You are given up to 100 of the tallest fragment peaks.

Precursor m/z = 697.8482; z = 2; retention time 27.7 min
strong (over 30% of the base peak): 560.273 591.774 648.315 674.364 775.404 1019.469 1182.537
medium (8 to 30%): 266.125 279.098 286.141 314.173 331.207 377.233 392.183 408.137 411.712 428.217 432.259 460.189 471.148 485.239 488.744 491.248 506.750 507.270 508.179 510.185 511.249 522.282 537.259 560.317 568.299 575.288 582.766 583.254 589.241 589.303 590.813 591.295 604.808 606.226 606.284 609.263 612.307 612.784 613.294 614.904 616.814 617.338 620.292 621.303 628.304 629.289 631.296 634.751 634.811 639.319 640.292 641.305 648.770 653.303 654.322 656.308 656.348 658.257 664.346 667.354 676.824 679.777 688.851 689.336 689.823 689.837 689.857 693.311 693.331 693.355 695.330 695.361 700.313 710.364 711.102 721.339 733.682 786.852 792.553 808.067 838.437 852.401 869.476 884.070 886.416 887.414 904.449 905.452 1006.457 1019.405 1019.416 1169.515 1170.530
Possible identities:
#1 VIYDETNQTGVR [99%]
Modified residues: none | Chemical formula: C59H95N17O22 | Calculated mass: 1393.6838 Da | Share of listed intensity explained: 43% | Bond coverage: 9 of 11 | Observed mass: 1393.682 Da
Ions assigned:
mz,ion
591.77,y10++
1019.47,y9
1182.54,y10
775.40,y7
648.32,y11++
674.36,y6
905.45,y8 13C
491.25,b4
689.84,p-NH3++ 13C
689.34,p-NH3++
904.45,y8
560.32,y5
583.25,y10-NH3++
432.26,y4
620.29,b5
331.21,y3
639.32,y11-H2O++
656.35,y6-H2O
582.77,y10-H2O++
408.14,int(YDE)
721.34,b6
688.85,p-H2O++
392.18,int(IYD)
887.41,y8-NH3

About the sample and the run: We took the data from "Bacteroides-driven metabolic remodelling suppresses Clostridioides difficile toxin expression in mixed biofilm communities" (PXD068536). Species: Phocaeicola dorei CL02T00C15. The study asks how Bacteroides species change Clostridioides difficile toxin expression in mixed biofilms. Proteomics compares Phocaeicola (Bacteroides) dorei biofilms grown alone with biofilms co-cultured with C. difficile, three biological replicates each. Sample details: strain: CL02T00C15; medium: SAB+ broth. The digesting enzyme was trypsin. Instrument = timsTOF Pro.